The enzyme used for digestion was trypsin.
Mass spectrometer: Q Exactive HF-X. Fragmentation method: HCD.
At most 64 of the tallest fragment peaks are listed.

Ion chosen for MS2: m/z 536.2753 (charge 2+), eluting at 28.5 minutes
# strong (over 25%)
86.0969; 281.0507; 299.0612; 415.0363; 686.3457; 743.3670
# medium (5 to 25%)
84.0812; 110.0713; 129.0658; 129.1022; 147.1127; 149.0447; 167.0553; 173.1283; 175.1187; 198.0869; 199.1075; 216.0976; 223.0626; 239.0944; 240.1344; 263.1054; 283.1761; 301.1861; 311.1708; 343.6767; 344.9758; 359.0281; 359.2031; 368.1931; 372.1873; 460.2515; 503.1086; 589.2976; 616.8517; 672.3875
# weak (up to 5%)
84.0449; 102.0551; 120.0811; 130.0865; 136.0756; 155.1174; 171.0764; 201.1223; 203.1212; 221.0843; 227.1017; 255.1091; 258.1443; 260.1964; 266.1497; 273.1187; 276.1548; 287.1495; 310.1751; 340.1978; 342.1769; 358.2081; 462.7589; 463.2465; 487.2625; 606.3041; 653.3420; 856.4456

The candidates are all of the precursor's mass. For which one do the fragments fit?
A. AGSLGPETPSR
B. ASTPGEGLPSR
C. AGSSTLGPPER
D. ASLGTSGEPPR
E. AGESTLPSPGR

It's A: AGSLGPETPSR. Counting the matched b and y ions gives 11 for A, 2 for B, 4 for C, 3 for D and 3 for E.

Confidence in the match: 99%
Assignments:
y7	743.3670
y6	686.3457
imm L/I	86.0969
b3	216.0976
y6++	343.6767
y4	460.2515
y3	359.2031
b3-H2O	198.0869
y7++	372.1873
b4-H2O	311.1708
GSL-H2O internal	240.1344
b5-H2O	368.1931
b2	129.0658
y1	175.1187
y5	589.2976
GSL internal	258.1443
imm E-H2O	84.0449
y3-NH3	342.1769
imm E	102.0551
y8	856.4456